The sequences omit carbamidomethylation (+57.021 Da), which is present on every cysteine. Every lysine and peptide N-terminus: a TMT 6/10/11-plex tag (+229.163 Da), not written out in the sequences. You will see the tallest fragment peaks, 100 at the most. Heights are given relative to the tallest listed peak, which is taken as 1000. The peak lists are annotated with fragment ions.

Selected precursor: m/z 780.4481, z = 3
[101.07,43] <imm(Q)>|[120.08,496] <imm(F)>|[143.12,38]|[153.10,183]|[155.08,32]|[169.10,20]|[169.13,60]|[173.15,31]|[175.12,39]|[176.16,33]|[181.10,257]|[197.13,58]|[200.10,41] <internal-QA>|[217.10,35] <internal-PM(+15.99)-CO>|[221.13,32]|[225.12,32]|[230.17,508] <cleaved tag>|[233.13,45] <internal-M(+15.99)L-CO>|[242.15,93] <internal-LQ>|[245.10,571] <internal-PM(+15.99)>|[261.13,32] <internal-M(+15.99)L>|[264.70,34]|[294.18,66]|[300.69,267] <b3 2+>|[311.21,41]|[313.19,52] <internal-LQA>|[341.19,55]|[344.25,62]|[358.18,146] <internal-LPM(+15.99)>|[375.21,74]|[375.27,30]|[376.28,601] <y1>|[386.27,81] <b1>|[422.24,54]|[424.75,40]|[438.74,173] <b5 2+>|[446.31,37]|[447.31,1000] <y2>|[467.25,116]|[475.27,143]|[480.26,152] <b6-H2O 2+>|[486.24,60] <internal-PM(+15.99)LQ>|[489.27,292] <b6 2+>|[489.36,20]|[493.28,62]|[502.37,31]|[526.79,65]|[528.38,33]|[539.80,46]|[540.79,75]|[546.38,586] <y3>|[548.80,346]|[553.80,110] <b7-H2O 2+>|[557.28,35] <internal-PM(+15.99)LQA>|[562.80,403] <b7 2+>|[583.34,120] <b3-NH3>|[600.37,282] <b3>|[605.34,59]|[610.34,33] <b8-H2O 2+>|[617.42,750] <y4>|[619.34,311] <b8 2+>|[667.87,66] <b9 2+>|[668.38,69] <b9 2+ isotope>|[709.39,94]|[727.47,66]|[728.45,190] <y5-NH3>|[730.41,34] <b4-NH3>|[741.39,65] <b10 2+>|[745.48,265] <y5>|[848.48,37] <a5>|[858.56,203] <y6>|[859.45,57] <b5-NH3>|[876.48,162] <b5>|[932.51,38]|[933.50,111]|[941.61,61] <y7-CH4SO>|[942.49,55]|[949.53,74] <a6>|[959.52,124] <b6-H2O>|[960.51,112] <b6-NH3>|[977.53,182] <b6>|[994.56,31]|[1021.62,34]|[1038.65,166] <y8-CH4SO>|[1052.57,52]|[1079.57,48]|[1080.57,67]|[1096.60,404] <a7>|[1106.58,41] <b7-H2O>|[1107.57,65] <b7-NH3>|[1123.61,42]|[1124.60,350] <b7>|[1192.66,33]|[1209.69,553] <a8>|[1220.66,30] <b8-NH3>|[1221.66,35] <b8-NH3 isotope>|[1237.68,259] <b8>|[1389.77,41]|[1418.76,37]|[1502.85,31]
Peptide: RVDFETFLPM(+15.99)LQAVAK, near certain
Modified residues: oxidation on M10; Theoretical neutral mass: 2338.3125 Da; Precursor error: +4.3 ppm; Share of listed intensity explained: 78%; Backbone bonds with an ion: 13 of 15; Protein: Myosin light chain 6B (Myl6b, Q8CI43); Species: Mus musculus; Observed mass: 2338.322 Da; Residues the ladder does not order: V2-D3, F4-E5

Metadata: Organism(s): Mus musculus. Sample conditions: material: skeletal muscle. Proteins were proteolysed with trypsin. Tandem mass spectra were obtained on Q Exactive HF.